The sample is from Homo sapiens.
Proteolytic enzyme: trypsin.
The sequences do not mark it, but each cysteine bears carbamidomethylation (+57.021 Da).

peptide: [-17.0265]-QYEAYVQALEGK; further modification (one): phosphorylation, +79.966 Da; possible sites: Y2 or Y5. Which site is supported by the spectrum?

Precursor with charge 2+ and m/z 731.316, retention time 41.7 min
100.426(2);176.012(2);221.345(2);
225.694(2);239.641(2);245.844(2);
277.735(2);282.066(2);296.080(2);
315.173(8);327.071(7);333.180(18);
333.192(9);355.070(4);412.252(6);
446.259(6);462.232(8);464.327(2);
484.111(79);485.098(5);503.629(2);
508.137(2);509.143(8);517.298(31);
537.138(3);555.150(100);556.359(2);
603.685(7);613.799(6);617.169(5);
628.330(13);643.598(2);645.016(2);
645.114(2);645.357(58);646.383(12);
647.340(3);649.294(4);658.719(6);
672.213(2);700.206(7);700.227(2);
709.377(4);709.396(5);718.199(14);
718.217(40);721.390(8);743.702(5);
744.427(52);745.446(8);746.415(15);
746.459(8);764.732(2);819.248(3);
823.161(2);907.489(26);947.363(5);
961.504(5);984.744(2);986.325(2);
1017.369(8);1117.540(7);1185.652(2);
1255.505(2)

The signal assigned to b3 at 484.111, b4 at 555.150 and y8 at 907.489 is compatible with Y2 and not with Y5. The site turns out to be Y2: [-17.0265]-QY[+79.9663]EAYVQALEGK.

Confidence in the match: 99%
Annotated peaks: b4 (555.150), b3 (484.111), y6 (645.357), y7 (744.427), b5 (718.217), y5 (517.298), y8 (907.489), y3 (333.180), y6-NH3 (628.330), internal AYVQ (462.232), b5-H2O (700.206), a2 (327.071), y4 (446.259), y9-NH3 (961.504), b2 (355.070), b4-H2O (537.138)